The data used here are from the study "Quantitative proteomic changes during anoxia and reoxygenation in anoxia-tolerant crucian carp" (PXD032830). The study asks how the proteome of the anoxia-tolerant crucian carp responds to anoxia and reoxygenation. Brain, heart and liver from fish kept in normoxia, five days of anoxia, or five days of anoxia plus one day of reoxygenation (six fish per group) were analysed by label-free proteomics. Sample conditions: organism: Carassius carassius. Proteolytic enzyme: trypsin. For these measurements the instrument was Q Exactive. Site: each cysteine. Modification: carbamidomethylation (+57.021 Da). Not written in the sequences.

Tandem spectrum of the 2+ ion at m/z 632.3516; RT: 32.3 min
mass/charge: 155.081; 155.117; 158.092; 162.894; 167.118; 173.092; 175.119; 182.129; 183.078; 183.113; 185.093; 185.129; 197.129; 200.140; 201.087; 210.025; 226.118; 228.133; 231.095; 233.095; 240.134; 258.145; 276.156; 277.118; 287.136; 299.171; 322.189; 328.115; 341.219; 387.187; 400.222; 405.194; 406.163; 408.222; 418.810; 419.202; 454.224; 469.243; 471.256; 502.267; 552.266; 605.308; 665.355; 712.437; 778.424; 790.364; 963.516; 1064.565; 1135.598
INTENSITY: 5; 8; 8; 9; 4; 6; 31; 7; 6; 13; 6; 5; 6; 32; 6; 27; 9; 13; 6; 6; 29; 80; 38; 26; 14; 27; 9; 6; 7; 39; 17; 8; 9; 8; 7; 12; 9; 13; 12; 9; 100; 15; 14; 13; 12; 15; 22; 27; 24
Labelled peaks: y2 +EK at 276.16; y3 +E at 405.19; y4 +F at 552.27; y5 +I at 665.36; y8 +ANL at 963.52; y9 +T at 1064.57; y10 +A at 1135.60; b2 +KA at 200.14; b7 at 712.44; y2-H2O at 258.15; y3-H2O at 387.19; b2-H2O at 182.13; b2-NH3 at 183.11; b5-NH3 at 469.24; AT-H2O internal at 155.08; AT internal at 173.09; NL internal at 228.13; FE internal at 277.12; TAN internal at 287.14; ANL internal at 299.17; NLI internal at 341.22; TANL internal at 400.22; FEE internal at 406.16
Proposed sequence: KATANLIFEEK
Confidence: 95%
Elemental formula: C57H94N14O18; Precursor error: +1.3 ppm; Order not shown by the fragments: A4-L6, E10-K11